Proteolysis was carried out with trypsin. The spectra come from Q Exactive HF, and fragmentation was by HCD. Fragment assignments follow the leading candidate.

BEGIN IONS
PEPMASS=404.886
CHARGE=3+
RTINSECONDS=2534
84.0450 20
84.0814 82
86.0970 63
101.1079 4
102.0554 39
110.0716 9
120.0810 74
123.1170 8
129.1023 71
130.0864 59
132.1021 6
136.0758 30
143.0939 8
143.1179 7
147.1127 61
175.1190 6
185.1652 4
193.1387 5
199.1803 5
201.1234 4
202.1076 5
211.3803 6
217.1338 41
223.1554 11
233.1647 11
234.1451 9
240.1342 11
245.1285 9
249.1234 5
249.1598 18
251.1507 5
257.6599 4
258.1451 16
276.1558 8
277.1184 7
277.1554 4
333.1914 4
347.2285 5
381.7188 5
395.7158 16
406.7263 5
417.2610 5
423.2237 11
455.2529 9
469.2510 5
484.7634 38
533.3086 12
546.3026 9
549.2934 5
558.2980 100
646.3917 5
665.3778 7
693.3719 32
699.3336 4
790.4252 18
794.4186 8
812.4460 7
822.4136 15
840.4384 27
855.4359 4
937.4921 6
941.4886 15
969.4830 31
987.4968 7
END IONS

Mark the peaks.
y1 +K 147.1127; y2 +E 276.1558; y3 +F 423.2237; y5 +FE 699.3336; y6 +R 855.4359; y7(2+) +I 484.7634; y8(2+) +F 558.2980; b2 +PF 245.1285; b4(2+) +IR 257.6599; b6 +FE 790.4252; b6(2+) 395.7158; b7 +F 937.4921; b7(2+) 469.2510; y1-H2O 129.1023; y1-NH3 130.0864; y2-H2O 258.1451; y8-H2O(2+) 549.2934; a2 217.1338; internal-FE-CO 249.1234; internal-FE 277.1184; internal-FIR 417.2610; internal-IRFE 546.3026; Imm-E-H2O 84.0450; Imm-K-NH3 84.0814; Imm-L/I 86.0970; Imm-K 101.1079; Imm-E 102.0554; Imm-F 120.0810

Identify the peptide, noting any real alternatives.
PFIRFEFEK
Match probability: 0.99
Alternatives: none close

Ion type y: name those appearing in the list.
y1, y2, y3, y5, y6, y7 and y8.

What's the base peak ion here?
The peak at m/z 558.2980 is assigned to y8(2+), which represents the last 8 residues (FIRFEFEK), charge 2+.

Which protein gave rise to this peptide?
Probable ATP-binding protein YbiT (H16_A1921, Q0KAE9), residues 305 to 313.